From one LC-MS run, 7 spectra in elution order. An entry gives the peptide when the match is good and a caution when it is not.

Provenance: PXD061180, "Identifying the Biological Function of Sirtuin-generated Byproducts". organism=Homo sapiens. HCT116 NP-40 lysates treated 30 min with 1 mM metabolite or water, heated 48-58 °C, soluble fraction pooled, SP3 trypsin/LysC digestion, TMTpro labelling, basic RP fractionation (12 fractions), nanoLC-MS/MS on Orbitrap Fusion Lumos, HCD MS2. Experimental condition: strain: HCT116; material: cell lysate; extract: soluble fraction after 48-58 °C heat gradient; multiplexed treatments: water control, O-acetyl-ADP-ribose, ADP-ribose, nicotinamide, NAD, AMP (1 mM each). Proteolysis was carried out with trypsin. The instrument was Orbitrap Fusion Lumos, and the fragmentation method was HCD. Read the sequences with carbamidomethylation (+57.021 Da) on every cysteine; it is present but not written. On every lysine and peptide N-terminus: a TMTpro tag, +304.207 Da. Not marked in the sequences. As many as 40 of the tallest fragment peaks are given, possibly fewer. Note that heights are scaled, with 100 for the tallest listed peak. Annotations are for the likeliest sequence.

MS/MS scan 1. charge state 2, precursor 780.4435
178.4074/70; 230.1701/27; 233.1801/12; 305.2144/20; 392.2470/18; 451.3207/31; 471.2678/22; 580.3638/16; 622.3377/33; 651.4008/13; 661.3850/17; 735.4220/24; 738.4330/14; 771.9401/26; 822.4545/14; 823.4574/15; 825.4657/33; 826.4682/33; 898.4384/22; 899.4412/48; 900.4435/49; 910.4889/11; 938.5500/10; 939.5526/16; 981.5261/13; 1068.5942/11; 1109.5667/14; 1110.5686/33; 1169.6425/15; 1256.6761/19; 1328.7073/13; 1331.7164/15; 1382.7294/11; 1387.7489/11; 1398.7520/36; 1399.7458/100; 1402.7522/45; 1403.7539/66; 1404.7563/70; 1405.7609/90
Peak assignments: 305.21: intact tag, 392.25: b1, 451.32: y1, 580.36: y2, 622.34: b3, 651.40: y3, 735.42: b4, 738.43: y4, 822.45: b5, 825.47: y5, 826.47: y5 13C, 938.55: y6, 1109.57: b8
Assignment: STEISSAEK [high, 99%]
Formula: C54[13C]14H116N12[15N]4O24; Source protein: Microtubule-associated protein 4 (MAP4, P27816); Residues: 427-435; Termini: one end was not made by the enzyme

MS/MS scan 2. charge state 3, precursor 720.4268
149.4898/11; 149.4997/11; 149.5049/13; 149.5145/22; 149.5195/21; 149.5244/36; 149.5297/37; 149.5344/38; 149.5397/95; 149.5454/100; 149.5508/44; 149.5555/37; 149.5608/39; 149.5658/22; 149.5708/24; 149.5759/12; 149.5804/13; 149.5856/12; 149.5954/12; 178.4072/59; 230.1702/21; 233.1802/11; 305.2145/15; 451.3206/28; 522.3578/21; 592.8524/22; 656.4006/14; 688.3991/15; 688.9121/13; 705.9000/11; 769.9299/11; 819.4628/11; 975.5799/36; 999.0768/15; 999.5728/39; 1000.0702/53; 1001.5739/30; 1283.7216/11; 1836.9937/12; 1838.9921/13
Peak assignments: 305.21: intact tag, 451.32: y1, 522.36: y2, 592.85: b5^2, 705.90: b7^2, 769.93: b8^2, 819.46: b9^2, 975.58: y6
Assignment: TSVCKPEQVAK [medium, 75%]

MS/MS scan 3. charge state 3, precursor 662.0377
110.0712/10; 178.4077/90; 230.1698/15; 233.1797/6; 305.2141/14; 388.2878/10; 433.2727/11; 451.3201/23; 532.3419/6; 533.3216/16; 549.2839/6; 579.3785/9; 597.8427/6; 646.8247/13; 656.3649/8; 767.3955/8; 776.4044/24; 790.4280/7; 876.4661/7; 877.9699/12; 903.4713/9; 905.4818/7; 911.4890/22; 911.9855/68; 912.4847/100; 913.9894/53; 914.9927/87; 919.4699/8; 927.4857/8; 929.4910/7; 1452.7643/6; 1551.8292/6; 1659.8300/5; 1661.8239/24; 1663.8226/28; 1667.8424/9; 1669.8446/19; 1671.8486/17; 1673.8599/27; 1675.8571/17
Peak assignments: nothing assigned
Assignment: no reliable match

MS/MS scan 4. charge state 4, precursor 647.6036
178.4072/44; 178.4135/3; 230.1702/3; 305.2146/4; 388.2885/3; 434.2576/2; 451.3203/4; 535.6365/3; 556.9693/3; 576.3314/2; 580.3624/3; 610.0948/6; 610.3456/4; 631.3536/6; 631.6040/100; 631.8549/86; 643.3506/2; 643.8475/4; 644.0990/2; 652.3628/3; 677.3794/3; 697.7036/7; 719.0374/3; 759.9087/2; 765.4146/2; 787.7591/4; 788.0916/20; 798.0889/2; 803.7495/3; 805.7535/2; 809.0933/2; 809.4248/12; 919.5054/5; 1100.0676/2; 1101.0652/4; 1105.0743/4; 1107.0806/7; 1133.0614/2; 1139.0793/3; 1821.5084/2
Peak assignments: 305.21: intact tag, 434.26: b1, 451.32: y1, 556.97: y11^3, 576.33: b3, 580.36: y2, 631.60: prec-64^4, 631.85: y8^2, 643.35: prec-17^4, 677.38: b4, 759.91: b11-17^2, 919.51: b6
Assignment: EAATLEVERPLPM[Oxidation]EVEK with a sodium ion in place of a proton (+21.982 Da); the site is not settled [low, 40%]

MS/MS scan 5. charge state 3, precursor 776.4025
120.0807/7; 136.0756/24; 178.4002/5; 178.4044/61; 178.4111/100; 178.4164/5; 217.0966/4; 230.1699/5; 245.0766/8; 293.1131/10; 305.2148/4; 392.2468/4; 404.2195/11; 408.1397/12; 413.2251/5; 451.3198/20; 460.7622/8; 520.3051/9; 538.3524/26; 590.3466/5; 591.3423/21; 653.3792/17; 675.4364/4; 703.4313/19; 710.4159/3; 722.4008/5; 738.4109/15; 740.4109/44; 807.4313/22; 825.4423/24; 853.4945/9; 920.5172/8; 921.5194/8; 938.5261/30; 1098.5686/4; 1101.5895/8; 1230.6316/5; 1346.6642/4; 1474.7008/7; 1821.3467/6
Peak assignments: 120.08: Imm-F, 136.08: Imm-Y, 245.08: int ED, 293.11: int YE, 305.21: intact tag, 392.25: b1, 408.14: int YED, 451.32: y1, 520.31: b2, 538.35: y2, 591.34: b3, 653.38: y3, 710.42: a4, 722.40: y4-18, 738.41: b4, 740.41: y4, 807.43: b5-18, 825.44: b5, 853.49: y5, 920.52: b6-18, 921.52: b6-18 13C, 938.53: b6, 1101.59: b7, 1230.63: b8, 1474.70: b10
Assignment: SQAFSLYEDEISDSK [high, 99%]
Formula: C90[13C]14H161N19[15N]4O36; Source protein: Vacuolar protein sorting-associated protein 35 (VPS35, Q96QK1); Residues: 608-622; Termini: one end was not made by the enzyme

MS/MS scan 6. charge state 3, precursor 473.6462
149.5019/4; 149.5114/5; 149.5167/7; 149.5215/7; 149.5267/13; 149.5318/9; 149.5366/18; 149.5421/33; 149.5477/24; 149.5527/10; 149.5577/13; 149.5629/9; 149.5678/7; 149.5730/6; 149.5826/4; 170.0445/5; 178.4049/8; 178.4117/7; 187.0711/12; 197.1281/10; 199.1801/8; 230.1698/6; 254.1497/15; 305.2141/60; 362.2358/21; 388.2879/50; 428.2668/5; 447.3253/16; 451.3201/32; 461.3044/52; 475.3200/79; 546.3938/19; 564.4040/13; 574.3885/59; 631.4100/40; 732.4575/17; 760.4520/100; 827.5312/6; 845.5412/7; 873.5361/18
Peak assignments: nothing assigned
Assignment: unidentified

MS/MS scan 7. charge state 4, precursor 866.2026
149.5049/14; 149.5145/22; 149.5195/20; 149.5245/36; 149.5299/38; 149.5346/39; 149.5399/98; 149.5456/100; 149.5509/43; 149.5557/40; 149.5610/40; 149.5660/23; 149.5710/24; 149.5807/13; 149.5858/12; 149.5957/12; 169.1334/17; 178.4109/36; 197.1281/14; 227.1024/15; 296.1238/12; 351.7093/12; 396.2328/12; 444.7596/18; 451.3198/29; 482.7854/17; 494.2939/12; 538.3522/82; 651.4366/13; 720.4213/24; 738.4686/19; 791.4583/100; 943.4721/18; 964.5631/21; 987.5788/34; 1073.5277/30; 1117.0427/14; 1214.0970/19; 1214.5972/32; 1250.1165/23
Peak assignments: 451.32: y1, 482.79: y6^2, 538.35: y2, 651.44: y3, 720.42: b5, 738.47: y4, 791.46: b6, 943.47: y15^2, 964.56: y6, 987.58: b8, 1073.53: y17^2, 1117.04: y18^2
Assignment: SLGTGAPVIESPYGETISPEDAPESISK, carrying a sodium ion in place of a proton (+21.982 Da) at an undetermined site [low, 40%]